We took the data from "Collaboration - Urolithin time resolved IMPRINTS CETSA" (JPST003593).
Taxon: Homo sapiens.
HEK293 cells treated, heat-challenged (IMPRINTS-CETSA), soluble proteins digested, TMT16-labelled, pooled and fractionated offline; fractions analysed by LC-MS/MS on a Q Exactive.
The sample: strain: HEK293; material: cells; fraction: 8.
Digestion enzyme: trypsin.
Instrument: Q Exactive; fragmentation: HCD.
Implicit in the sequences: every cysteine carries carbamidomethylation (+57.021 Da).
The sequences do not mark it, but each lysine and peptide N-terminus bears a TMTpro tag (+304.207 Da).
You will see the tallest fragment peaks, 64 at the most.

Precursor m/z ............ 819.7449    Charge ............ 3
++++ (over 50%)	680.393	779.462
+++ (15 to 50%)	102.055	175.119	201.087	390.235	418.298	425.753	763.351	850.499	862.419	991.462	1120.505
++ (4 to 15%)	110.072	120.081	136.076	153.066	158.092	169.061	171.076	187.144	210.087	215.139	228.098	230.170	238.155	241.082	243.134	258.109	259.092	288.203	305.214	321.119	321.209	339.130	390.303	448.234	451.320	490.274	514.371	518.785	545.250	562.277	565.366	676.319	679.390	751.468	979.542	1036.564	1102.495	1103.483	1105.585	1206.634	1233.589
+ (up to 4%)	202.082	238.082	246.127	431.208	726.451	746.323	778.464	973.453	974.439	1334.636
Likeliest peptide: LFDVAEGSTLEEVSNNCIR (secure)
PTMs: only the fixed ones | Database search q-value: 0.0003 | From protein: cGMP-specific 3',5'-cyclic phosphodiesterase (PDE5A, O76074) | Organism: Homo sapiens | Measured neutral mass: 2456.213 Da
Explained peaks: 102.055 (imm. E); 120.081 (imm. F); 158.092 (y1-NH3); 175.119 (y1); 187.144 (internal TL-CO); 201.087 (internal AE); 202.082 (internal SN); 215.139 (internal TL); 241.082 (internal EE-H2O); 243.134 (internal LE); 258.109 (internal AEG); 259.092 (internal EE); 288.203 (y2); 305.214 (tag ion); 390.303 (a1); 418.298 (b1); 431.208 (y3-NH3); 448.234 (y3); 545.250 (y4-NH3); 562.277 (y4); 565.366 (b2); 676.319 (y5); 680.393 (b3); 746.323 (y6-NH3); 751.468 (a4); 763.351 (y6); 779.462 (b4); 850.499 (b5); 862.419 (y7); 973.453 (y8-H2O); 974.439 (y8-NH3); 979.542 (b6); 991.462 (y8); 1036.564 (b7); 1102.495 (y9-H2O); 1103.483 (y9-NH3); 1105.585 (b8-H2O); 1120.505 (y9); 1206.634 (b9-H2O); 1233.589 (y10); 1334.636 (y11)